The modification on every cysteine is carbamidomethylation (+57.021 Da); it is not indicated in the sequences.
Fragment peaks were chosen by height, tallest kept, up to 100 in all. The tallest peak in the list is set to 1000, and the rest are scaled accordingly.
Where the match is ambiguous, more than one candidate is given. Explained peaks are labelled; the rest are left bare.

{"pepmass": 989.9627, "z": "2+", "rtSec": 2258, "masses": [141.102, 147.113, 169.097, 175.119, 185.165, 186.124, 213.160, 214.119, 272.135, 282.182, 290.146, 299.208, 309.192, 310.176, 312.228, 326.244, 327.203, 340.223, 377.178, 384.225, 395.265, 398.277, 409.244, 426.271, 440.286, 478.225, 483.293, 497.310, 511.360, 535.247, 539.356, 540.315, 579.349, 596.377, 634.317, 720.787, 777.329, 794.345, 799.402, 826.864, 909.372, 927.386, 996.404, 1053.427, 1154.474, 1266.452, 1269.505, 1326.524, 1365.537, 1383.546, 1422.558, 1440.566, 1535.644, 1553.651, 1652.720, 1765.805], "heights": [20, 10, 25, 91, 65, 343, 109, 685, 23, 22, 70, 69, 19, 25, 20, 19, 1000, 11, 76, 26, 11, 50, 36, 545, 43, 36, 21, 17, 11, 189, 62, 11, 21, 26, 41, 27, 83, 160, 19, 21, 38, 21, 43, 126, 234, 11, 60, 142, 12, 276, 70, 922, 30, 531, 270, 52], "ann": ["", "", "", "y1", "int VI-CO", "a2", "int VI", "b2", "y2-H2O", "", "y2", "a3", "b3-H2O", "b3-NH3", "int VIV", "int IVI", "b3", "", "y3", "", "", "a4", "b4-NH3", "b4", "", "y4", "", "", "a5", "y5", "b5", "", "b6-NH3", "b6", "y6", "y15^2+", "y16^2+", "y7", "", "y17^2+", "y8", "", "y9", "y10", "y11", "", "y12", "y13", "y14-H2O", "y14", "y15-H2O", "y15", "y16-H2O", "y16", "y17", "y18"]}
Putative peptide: NVIVIGGGDTGSDCVGTSN[Deamidated]R (prob. 0.99)
Modifications: deamidation on N19; Elemental formula: C78H131N25O33S; Monoisotopic mass: 1977.9062 Da; Explained intensity: 96%; Bonds covered: 18 of 19; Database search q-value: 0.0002; Neutral mass: 1977.911 Da; Residues the ladder does not order: N1-V2

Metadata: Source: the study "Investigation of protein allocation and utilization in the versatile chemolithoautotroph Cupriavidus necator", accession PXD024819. The sample analysed here came from Cupriavidus necator H16. Conditions of this sample: strain: H16 (DSM 428); genome: GCA_000009285.2; material: whole cells; setting: chemostat steady state; medium: minimal medium, ammonium limitation (fructose carbon source); dilution rate: 0.25 per hour. Digestion was done with trypsin. These are HCD spectra acquired on Q Exactive HF.